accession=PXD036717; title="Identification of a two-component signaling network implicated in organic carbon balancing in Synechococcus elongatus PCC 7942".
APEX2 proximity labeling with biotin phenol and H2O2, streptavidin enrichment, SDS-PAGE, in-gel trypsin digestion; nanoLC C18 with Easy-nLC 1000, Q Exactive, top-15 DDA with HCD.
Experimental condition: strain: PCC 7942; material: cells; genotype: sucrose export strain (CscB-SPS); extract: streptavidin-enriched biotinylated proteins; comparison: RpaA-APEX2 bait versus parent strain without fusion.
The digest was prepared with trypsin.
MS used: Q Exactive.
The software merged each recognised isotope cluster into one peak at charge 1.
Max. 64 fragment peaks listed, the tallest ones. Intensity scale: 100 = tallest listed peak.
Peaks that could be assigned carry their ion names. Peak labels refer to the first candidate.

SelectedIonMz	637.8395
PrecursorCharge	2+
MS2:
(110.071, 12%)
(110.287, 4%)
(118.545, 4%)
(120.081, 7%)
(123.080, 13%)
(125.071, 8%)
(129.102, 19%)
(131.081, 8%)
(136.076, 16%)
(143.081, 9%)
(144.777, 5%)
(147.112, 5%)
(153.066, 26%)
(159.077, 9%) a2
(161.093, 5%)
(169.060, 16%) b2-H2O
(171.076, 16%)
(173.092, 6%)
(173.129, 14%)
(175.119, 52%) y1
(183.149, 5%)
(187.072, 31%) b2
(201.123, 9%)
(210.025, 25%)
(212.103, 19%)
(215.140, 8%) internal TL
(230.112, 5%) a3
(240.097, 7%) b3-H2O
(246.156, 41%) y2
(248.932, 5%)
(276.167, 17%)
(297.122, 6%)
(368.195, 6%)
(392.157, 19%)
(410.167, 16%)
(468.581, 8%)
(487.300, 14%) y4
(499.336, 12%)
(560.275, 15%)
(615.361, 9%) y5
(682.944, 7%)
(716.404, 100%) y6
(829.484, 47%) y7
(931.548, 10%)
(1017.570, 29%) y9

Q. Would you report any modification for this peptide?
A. No, none.

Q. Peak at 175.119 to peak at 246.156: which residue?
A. Here the gap is 71.037, a match for alanine (A) with its residue mass of 71.037.

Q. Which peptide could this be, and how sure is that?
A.
- EGASTLTQQIAR, 0.90
- EGASTITQQLAR, 0.05
These differ only by I and L, which have the same mass.

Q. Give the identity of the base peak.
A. Ion: y6. m/z: 716.404. Corresponds to the last 6 residues (TQQIAR), charge 1+.

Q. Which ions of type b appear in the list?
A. b2.